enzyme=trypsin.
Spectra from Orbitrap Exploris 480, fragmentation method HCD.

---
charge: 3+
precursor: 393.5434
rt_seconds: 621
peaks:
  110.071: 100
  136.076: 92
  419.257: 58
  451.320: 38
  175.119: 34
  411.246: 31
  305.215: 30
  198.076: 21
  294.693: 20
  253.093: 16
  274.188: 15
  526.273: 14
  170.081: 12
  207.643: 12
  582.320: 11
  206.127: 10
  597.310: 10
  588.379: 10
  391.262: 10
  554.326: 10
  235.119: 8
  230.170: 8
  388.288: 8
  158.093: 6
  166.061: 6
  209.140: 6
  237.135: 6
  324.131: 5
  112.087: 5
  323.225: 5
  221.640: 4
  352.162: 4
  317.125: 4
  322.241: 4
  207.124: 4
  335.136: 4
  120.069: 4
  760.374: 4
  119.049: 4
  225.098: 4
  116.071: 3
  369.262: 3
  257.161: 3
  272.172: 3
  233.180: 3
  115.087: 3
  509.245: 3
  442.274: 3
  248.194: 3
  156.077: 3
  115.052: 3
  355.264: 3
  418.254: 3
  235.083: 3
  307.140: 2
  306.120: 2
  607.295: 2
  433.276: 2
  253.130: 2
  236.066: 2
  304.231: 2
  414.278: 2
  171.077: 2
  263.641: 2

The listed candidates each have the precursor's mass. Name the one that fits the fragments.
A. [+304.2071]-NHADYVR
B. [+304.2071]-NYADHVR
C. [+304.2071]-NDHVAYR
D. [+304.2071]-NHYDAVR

B = [+304.2071]-NYADHVR. Series b and y, matched ions: 4 for A, 10 for B, 3 for C and 4 for D.

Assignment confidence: confident
Fragment assignments: 110.071 (Imm-H), 112.087 (Imm-R-NH3), 136.076 (Imm-Y), 158.093 (y1-NH3), 175.119 (y1), 206.127 (y3++), 209.140 (internal HV-CO), 225.098 (internal DH-CO), 237.135 (internal HV), 253.093 (internal DH), 257.161 (y2-NH3), 263.641 (y4++), 274.188 (y2), 305.215 (cleaved tag), 324.131 (internal ADH), 352.162 (internal DHV), 391.262 (a1), 411.246 (y3), 419.257 (b1), 509.245 (y4-NH3), 526.273 (y4), 554.326 (a2), 582.320 (b2), 597.310 (y5), 760.374 (y6)